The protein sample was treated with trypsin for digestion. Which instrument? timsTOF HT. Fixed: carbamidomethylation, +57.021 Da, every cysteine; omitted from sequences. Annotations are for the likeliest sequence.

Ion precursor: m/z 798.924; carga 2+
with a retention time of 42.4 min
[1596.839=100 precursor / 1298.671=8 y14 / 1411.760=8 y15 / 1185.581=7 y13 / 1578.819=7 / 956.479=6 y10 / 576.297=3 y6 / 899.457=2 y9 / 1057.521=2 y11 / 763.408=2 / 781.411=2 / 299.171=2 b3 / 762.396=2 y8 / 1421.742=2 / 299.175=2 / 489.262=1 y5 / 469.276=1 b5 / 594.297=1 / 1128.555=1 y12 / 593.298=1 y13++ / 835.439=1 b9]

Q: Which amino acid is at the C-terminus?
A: It is lysine (K).

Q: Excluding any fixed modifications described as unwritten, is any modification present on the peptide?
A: The answer is no.

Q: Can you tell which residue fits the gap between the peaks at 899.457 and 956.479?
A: Observed difference: 57.022. Matching residue: glycine (G). Residue mass: 57.021.

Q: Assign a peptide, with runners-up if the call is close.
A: GQLLGATGHSVSGEGVK
ID confidence: 99%